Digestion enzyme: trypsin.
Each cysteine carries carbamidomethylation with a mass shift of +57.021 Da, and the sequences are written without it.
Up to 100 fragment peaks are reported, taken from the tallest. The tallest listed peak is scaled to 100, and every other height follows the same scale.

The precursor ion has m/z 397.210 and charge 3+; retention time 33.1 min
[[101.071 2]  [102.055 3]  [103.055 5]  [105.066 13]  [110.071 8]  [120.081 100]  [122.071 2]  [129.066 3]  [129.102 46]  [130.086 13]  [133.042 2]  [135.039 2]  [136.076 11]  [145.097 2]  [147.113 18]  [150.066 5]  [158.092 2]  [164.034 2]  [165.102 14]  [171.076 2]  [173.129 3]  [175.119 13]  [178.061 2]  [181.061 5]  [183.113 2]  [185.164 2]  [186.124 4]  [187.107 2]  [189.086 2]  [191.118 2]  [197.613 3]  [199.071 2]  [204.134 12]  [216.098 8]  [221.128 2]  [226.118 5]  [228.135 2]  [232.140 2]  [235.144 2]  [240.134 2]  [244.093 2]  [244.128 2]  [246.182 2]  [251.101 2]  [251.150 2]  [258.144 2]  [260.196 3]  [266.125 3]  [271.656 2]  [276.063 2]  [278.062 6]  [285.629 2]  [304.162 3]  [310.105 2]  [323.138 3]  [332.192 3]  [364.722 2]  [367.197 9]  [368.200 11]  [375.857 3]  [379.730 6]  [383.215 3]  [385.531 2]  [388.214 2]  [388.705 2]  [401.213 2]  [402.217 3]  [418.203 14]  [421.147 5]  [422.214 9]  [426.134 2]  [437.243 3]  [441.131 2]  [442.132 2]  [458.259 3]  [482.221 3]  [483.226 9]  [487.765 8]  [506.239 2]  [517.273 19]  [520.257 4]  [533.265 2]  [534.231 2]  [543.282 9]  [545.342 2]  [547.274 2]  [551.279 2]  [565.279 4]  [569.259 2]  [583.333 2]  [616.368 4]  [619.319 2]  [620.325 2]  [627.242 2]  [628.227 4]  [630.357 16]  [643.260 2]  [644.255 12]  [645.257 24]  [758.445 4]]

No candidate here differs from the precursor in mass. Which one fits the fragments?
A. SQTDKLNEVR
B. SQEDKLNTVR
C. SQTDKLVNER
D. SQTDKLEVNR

Choice C (SQTDKLVNER).

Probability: 99%
Fragment matches: 175.119 y1+, 304.162 y2+, 418.203 y3+, 517.273 y4+, 630.357 y5+, 758.445 y6+, 379.730 y6++, 437.243 y7++, 487.765 y8++, 368.200 y9+++, 216.098 b2+, 158.092 y1-NH3+, 543.282 y9-NH3++, 199.071 b2-NH3+, 101.071 immonium Q, 102.055 immonium E